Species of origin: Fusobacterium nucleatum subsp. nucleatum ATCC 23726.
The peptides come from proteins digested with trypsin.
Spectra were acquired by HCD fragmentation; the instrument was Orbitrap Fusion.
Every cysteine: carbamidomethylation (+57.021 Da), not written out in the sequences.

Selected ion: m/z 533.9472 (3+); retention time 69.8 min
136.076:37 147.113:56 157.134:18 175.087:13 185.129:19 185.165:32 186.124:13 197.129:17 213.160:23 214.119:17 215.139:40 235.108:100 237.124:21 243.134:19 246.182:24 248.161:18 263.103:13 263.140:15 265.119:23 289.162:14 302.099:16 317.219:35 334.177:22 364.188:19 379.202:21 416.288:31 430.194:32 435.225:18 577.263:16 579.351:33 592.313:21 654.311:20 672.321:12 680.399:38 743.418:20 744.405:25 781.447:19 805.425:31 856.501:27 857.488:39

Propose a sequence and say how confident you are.
ELKDGEFTTYVAVK - 99%

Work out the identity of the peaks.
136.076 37 imm(Y)
147.113 56 y1
157.134 18 unassigned
175.087 13 unassigned
185.129 19 unassigned
185.165 32 unassigned
186.124 13 unassigned
197.129 17 unassigned
213.160 23 unassigned
214.119 17 unassigned
215.139 40 a2
235.108 100 unassigned
237.124 21 unassigned
243.134 19 b2
246.182 24 y2
248.161 18 unassigned
263.103 13 unassigned
263.140 15 b5-H2O^2
265.119 23 unassigned
289.162 14 unassigned
302.099 16 int. DGE
317.219 35 y3
334.177 22 int. YVA
364.188 19 int. TYV
379.202 21 unassigned
416.288 31 y4
430.194 32 int. KDGE
435.225 18 int. TYVA
577.263 16 unassigned
579.351 33 y5
592.313 21 unassigned
654.311 20 b6-H2O
672.321 12 b6
680.399 38 y6
743.418 20 unassigned
744.405 25 unassigned
781.447 19 y7
805.425 31 unassigned
856.501 27 unassigned
857.488 39 unassigned

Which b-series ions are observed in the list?
b2 and b6.